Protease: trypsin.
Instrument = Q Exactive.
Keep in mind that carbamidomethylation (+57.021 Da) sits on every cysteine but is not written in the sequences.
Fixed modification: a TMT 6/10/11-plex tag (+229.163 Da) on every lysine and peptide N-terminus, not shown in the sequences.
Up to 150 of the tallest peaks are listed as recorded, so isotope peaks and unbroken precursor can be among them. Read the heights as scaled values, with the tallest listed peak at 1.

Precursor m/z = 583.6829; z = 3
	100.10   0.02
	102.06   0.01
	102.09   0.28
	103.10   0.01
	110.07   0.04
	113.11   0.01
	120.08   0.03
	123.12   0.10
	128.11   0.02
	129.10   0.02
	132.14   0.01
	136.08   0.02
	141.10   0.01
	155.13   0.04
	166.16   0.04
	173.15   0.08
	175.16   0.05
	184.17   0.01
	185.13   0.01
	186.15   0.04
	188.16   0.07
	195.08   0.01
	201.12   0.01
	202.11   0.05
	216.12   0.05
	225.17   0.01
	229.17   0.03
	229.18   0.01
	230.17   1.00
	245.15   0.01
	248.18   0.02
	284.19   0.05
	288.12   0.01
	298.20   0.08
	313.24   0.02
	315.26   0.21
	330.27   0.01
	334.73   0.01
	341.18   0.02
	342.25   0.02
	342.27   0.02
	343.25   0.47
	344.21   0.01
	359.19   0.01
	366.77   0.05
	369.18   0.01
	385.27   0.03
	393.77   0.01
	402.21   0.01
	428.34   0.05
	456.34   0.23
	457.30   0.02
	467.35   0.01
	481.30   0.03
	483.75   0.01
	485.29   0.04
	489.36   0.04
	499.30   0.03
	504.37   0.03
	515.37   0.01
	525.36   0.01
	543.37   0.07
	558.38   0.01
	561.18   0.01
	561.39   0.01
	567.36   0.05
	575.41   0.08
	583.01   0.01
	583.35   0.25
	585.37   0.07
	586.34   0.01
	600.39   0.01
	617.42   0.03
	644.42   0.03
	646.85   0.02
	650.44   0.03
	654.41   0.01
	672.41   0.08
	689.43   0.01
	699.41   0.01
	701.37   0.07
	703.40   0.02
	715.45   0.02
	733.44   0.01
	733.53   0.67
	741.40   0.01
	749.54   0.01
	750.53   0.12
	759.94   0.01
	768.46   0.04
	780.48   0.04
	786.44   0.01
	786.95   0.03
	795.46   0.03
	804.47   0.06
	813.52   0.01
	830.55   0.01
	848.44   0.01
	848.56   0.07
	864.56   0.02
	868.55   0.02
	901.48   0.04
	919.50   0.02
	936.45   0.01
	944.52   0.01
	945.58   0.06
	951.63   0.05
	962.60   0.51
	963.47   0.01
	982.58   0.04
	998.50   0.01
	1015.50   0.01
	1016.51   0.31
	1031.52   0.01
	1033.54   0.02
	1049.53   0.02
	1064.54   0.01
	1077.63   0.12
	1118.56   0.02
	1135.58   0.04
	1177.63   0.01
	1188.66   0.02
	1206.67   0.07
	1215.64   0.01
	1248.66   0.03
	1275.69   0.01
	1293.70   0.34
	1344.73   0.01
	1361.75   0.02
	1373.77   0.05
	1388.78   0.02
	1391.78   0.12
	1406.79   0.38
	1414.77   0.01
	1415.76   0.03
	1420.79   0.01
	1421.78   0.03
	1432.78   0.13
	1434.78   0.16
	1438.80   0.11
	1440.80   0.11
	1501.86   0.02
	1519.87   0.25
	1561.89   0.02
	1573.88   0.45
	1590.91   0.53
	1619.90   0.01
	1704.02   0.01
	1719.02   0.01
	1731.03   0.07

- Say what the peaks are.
  733.53 [y2 +KK]; 848.56 [y3 +D]; 962.60 [y4 +N]; 1077.63 [y5 +D]; 1206.67 [y6 +E]; 1293.70 [y7 +S]; 1406.79 [y8 +I]; 343.25 [b1 +L]; 456.34 [b2 +I]; 543.37 [b3 +S]; 672.41 [b4 +E]; 901.48 [b6 +DN]; 1016.51 [b7 +D]; 1373.77 [b8 +K]; 830.55 [y3-H2O]; 945.58 [y4-NH3]; 1188.66 [y6-H2O]; 1275.69 [y7-H2O]; 1388.78 [y8-H2O]; 525.36 [b3-H2O]; 654.41 [b4-H2O]; 998.50 [b7-H2O]; 315.26 [a1]; 428.34 [a2]; 515.37 [a3]; 644.42 [a4]; 201.12 [internal IS]; 102.06 [imm E]; 230.17 [whole tag]

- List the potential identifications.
  1. LISEDNDKK: 99%

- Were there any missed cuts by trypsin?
  1, C-terminal to K8.

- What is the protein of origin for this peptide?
  Membrane protein (QU38_09185, A0AA40JMI8), residues 126 to 134 (other genes whose proteins hold it: 14).

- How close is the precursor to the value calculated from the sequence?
  The error is -1.1 ppm relative to the theoretical m/z of 583.6836.